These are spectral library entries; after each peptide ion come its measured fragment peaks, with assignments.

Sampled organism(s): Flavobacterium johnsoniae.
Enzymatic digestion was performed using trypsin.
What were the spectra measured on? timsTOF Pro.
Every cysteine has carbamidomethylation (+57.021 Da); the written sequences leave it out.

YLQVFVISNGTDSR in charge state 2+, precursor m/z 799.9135
[249.155, 128] [a2]
[250.164, 63]
[259.103, 60] [SNG internal]
[277.152, 96] [b2]
[317.212, 59]
[329.153, 70]
[375.204, 67] [QVF internal]
[405.212, 728] [b3]
[448.263, 64]
[473.319, 58]
[474.270, 91] [QVFV internal]
[476.290, 92] [a4]
[488.252, 59]
[504.281, 321] [b4]
[535.247, 61] [y5]
[544.262, 80]
[552.285, 95]
[587.364, 97]
[613.820, 72]
[622.363, 65]
[625.797, 77]
[629.228, 68]
[649.294, 68] [y6]
[650.300, 95]
[651.350, 511] [b5]
[653.334, 187] [y12-17^2+]
[661.840, 119] [y12^2+]
[673.236, 60]
[722.723, 70]
[736.319, 695] [y7]
[750.419, 63] [b6]
[790.908, 59] [prec-18^2+]
[849.409, 712] [y8]
[863.499, 166] [b7]
[948.449, 65]
[948.475, 271] [y9]
[1095.545, 999] [y10]
[1194.612, 203] [y11]
[1597.965, 377]
[1600.858, 260]
Reliability: high